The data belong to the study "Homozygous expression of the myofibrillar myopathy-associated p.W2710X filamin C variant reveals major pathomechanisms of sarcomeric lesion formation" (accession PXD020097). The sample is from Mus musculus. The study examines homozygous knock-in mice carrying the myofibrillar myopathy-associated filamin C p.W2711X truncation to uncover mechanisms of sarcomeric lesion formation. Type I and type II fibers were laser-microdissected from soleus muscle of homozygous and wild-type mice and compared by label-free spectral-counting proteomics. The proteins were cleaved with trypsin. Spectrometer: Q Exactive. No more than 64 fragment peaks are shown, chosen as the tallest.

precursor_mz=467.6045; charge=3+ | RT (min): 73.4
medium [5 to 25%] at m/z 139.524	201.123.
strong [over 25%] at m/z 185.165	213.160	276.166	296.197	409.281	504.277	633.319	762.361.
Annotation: y2 276.166; y4 504.277; y5 633.319; y6 762.361; b2 213.160; b4-H2O 409.281; a2 185.165
Ranked matches:
1) IVITIVEEVETR	0.90
Calculated mass: 1399.7922 Da | Precursor mass error: -0.4 ppm | Intensity explained: 87% | Backbone bonds with an ion: 5 of 11 | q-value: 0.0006 | Protein: Plectin (Plec, Q9QXS1) | Stretches of unproven order: I1-V2, I3-V6, V9-E10, T11-R12